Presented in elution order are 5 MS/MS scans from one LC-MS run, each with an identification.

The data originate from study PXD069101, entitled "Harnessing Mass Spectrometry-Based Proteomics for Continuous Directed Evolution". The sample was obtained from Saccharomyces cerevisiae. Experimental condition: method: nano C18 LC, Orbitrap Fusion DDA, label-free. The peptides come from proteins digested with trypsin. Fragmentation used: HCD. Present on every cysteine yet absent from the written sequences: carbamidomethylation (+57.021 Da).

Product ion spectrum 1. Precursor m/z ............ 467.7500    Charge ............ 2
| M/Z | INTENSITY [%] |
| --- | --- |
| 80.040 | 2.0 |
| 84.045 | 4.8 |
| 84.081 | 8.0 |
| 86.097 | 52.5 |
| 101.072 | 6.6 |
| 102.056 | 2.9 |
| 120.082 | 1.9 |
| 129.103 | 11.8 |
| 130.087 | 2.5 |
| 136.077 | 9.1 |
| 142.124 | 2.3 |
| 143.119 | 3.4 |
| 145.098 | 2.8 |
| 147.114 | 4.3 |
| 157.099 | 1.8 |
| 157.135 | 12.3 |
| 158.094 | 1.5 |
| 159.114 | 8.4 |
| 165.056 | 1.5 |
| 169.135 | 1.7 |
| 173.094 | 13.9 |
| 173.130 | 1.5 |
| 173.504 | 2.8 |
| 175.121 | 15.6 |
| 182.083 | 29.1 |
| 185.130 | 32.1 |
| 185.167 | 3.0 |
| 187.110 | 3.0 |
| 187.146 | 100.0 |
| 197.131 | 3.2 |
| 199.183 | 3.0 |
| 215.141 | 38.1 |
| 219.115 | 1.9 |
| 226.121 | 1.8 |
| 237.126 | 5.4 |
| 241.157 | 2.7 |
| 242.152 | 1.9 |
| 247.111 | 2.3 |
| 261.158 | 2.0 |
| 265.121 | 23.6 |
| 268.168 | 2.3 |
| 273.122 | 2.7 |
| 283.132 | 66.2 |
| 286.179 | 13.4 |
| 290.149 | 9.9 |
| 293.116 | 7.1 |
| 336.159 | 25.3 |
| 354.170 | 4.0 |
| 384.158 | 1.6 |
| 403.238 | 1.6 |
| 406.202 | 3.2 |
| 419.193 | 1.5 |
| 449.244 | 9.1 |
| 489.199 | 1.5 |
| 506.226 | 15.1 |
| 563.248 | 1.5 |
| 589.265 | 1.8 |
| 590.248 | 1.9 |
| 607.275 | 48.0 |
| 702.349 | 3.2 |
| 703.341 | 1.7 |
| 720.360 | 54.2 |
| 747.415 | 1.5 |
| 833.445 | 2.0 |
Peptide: TLITSEDR
Chance of being right: 0.99
Competing matches: none
Mods: none; Measured neutral mass: 933.485 Da
Ions assigned:
84.045 → E-H2O immonium
86.097 → L/I immonium
102.056 → E immonium
158.094 → y1-NH3
175.121 → y1
187.146 → a2
197.131 → b2-H2O
215.141 → b2
273.122 → y2-NH3
290.149 → y2
419.193 → y3
489.199 → y4-NH3
506.226 → y4
589.265 → y5-H2O
590.248 → y5-NH3
607.275 → y5
702.349 → y6-H2O
720.360 → y6
833.445 → y7

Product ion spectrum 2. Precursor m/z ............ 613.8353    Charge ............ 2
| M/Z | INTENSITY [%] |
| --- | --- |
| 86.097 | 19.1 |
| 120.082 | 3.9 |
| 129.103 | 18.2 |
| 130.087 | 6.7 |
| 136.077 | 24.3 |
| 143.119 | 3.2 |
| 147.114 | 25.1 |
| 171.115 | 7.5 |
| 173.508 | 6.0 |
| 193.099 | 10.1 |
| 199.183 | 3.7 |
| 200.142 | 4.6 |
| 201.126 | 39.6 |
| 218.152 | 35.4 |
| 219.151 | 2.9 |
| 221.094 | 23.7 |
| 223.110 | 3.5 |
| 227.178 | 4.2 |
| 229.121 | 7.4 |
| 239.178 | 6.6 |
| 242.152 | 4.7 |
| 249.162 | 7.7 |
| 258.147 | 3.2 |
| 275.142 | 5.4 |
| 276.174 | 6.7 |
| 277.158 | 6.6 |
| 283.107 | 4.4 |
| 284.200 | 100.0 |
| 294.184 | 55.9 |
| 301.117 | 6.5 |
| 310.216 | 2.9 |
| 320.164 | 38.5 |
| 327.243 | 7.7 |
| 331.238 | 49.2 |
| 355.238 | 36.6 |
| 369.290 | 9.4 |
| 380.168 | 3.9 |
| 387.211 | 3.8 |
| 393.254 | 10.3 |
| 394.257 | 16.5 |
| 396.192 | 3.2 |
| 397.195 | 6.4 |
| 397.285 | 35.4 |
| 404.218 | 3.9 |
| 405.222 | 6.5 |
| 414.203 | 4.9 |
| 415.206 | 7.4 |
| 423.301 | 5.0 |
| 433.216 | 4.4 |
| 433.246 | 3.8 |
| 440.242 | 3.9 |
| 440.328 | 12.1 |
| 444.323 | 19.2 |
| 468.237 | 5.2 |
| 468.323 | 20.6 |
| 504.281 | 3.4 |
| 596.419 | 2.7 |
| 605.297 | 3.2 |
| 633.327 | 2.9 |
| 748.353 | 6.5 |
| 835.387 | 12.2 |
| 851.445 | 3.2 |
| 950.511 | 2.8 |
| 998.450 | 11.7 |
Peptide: YLVNGVHEPAK
Chance of being right: 0.90
Competing matches: none
Mods: none; Measured neutral mass: 1225.656 Da
Ions assigned:
86.097 → L/I immonium
129.103 → y1-H2O
130.087 → y1-NH3
136.077 → Y immonium
147.114 → y1
200.142 → y2-H2O
201.126 → y2-NH3
218.152 → y2
249.162 → a2
277.158 → b2
851.445 → y8
950.511 → y9

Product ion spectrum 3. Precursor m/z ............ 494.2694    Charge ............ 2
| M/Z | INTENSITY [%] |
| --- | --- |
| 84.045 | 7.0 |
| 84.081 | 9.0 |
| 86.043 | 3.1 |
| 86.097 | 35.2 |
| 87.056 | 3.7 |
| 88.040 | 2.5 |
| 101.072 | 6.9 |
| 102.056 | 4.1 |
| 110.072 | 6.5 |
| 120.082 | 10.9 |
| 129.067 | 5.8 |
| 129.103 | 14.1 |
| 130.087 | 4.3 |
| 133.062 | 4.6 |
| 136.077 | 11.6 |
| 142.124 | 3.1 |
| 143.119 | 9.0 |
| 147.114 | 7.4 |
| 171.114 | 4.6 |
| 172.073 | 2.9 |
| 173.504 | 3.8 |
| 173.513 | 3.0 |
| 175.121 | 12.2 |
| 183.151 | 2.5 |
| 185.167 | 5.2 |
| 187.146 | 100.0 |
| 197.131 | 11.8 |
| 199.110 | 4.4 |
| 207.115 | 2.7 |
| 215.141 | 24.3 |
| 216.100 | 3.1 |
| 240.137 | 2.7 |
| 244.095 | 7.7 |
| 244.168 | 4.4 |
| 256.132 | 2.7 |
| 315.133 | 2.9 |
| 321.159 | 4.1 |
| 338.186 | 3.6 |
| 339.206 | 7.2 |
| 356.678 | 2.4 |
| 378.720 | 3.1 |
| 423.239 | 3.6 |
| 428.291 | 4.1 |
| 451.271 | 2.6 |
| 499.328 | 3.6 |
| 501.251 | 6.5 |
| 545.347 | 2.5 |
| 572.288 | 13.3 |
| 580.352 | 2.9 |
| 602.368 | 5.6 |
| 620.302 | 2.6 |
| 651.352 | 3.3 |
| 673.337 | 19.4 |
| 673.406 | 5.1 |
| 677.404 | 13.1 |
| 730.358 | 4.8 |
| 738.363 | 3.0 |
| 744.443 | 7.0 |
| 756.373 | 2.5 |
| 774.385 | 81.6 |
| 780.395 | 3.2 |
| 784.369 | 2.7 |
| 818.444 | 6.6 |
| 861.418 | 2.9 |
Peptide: DQAAGGLSIR
Chance of being right: 0.90
Competing matches: none
Mods: none; Measured neutral mass: 986.524 Da
Ions assigned:
84.045 → Q-NH3 immonium
86.097 → L/I immonium
88.040 → a1
101.072 → Q immonium
175.121 → y1
216.100 → a2
244.095 → b2
315.133 → b3
545.347 → y5
602.368 → y6
673.406 → y7
744.443 → y8

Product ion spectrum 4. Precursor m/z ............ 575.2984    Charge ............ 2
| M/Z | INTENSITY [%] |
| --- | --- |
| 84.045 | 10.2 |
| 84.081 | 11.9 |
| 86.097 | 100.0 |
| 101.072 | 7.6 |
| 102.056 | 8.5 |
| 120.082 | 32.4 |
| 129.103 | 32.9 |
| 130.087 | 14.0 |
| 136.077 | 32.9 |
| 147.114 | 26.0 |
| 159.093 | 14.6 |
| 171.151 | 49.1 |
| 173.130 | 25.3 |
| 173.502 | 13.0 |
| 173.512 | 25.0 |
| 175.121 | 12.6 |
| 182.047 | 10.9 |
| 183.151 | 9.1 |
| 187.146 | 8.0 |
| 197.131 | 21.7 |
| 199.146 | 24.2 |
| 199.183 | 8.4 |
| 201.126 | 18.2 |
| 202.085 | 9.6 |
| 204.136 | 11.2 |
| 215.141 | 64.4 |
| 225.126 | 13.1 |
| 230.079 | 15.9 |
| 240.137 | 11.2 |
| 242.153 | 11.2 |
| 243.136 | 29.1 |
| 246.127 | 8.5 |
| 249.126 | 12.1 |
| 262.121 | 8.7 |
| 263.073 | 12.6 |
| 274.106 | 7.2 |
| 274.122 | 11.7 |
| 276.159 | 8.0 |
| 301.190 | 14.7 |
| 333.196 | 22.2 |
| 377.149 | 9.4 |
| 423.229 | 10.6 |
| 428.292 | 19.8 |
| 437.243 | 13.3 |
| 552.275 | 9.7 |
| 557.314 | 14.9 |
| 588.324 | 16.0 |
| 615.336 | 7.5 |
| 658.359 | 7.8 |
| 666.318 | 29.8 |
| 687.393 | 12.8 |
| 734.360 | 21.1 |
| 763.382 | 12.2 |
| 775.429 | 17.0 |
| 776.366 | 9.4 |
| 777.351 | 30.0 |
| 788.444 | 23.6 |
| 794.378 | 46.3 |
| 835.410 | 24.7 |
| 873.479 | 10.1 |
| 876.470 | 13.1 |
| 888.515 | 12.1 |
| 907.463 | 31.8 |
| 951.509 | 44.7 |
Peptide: ELIQNEFEK
Chance of being right: 0.99
Competing matches: none
Mods: none; Measured neutral mass: 1148.582 Da
Ions assigned:
84.045 → E-H2O immonium
84.081 → K-NH3 immonium
86.097 → L/I immonium
101.072 → Q immonium
102.056 → a1
120.082 → F immonium
129.103 → y1-H2O
130.087 → y1-NH3
147.114 → y1
215.141 → a2
225.126 → b2-H2O
243.136 → b2
276.159 → y2
423.229 → y3
552.275 → y4
666.318 → y5
776.366 → y6-H2O
777.351 → y6-NH3
794.378 → y6
907.463 → y7

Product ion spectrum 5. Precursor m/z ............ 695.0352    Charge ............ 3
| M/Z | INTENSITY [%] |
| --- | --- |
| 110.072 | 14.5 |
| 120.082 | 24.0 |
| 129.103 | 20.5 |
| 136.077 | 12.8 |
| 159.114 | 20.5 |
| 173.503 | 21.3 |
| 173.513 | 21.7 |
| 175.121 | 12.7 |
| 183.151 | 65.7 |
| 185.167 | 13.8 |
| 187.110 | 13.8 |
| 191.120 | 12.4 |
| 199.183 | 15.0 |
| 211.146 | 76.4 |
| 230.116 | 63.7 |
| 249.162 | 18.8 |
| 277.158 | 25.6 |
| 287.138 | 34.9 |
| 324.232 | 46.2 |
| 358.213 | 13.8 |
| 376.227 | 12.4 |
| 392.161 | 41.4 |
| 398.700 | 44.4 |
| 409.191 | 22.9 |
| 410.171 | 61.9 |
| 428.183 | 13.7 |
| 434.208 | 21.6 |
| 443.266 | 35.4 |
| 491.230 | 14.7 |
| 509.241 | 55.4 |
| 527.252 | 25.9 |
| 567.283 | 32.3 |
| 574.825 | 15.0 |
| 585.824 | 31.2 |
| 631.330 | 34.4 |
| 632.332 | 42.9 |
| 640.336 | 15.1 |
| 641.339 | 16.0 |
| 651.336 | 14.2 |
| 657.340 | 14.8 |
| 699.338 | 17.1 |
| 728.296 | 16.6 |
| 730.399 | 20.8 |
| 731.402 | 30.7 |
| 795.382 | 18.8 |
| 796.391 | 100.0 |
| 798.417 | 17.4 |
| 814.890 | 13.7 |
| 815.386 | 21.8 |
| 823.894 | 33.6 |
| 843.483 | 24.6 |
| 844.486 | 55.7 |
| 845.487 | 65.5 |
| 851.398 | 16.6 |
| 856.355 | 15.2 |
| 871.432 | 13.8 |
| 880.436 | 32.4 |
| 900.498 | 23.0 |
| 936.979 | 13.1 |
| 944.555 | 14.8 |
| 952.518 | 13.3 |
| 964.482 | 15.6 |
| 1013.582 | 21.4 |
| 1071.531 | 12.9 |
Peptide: IPLLGPTLEDHTPPEDKPN
Chance of being right: 0.90
Competing matches: none
Mods: none; Measured neutral mass: 2082.084 Da
Ions assigned:
110.072 → H immonium
183.151 → a2
211.146 → b2
230.116 → y2
324.232 → b3
358.213 → y3
398.700 → y7(2+)
509.241 → y9-NH3(2+)
567.283 → PPEDK internal
657.340 → y18(3+)
699.338 → y6
795.382 → y14(2+)
796.391 → y7
814.890 → y15-H2O(2+)
815.386 → y15-NH3(2+)
823.894 → y15(2+)
871.432 → y16-H2O(2+)
880.436 → y16(2+)
936.979 → y17(2+)